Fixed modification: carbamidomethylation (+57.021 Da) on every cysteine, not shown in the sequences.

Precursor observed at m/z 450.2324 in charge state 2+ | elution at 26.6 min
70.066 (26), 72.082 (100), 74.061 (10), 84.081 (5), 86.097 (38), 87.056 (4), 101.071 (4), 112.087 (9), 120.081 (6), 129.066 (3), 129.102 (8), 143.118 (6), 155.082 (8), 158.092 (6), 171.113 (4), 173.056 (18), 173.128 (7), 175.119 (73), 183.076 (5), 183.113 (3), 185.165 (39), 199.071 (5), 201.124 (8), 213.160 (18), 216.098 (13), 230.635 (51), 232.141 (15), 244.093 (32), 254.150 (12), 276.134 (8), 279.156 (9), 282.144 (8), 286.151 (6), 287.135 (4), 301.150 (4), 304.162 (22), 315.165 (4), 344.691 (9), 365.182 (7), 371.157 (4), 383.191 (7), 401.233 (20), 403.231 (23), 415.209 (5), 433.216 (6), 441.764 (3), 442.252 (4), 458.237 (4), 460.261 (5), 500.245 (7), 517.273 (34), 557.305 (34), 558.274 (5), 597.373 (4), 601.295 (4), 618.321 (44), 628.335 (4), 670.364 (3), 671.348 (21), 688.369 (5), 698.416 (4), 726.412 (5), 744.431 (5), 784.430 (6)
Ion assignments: 72.082 (Imm-V), 175.119 (y1+), 618.321 (y5+), 517.273 (y4+), 403.231 (y3+), 304.162 (y2+), 216.098 (int. TN), 254.150 (a3+), 74.061 (Imm-T), 112.087 (Imm-R-NH3), 155.082 (a2+), 201.124 (int. VT), 282.144 (b3+), 365.182 (b4-H2O+), 383.191 (b4+), 173.128 (int. VT-CO), 500.245 (y4-NH3+), 143.118 (int. AV-CO), 286.151 (y2-H2O+), 158.092 (y1-NH3+), 183.076 (b2+), 601.295 (y5-NH3+), 301.150 (y5-NH3++), 87.056 (Imm-N), 171.113 (int. AV), 315.165 (int. VTN), 101.071 (Imm-Q), 287.135 (y2-NH3+), 183.113 (int. VT-H2O)
Candidate sequences:
- [Gln->pyro-Glu]-QAVTNVER (0.99)
Mods: cyclisation to pyroglutamate on the N-terminus | Chemical formula: C37H62N12O14 | Calculated monoisotopic mass: 898.4508 Da | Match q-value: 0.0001 | Protein match: Chaperone protein DnaK (dnaK, Q0RBC4) | Species: Frankia alni | Precursor neutral mass: 898.450 Da

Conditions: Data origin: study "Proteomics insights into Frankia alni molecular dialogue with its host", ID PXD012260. The analysed material came from Frankia alni ACN14a. Conditions of this sample: strain: ACN14a. The peptides result from digestion with trypsin. Acquired on Q Exactive.